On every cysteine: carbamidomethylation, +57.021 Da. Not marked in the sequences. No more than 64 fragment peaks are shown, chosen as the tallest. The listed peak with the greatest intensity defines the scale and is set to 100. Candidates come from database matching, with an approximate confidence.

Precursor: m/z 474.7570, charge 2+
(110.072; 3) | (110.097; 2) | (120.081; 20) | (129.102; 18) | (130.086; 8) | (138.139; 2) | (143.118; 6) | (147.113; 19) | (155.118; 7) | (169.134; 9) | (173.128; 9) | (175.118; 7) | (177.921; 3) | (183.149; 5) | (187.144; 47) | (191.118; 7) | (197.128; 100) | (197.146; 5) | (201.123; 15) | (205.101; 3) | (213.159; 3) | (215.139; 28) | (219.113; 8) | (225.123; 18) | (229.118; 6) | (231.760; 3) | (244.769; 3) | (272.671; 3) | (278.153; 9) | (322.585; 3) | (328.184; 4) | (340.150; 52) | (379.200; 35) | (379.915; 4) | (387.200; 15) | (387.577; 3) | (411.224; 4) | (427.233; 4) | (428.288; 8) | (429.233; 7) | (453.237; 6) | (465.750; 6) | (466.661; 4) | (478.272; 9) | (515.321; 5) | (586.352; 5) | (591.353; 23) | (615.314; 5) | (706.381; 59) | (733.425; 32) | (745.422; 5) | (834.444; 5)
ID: (+42.01)-SLDLVTMK (confidence 99%)
Calculated monoisotopic mass: 947.4998 Da
Matched intensity: 44%
Bond coverage: 6 of 7
Measured neutral mass: 947.499 Da
Order taken from the database: S1-L2
Explained peaks: y1-H2O (129.102) | y1-NH3 (130.086) | y1 (147.113) | a2 (215.139) | b2-H2O (225.123) | y2 (278.153) | int DLV (328.184) | b3-H2O (340.150) | y3 (379.200) | int DLVT (429.233) | b4-H2O (453.237) | p-H2O++ (465.750) | y4 (478.272) | y5 (591.353) | y6 (706.381)

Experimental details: The biological material was derived from Homo sapiens. The proteins underwent trypsin digestion. Fragmented using HCD.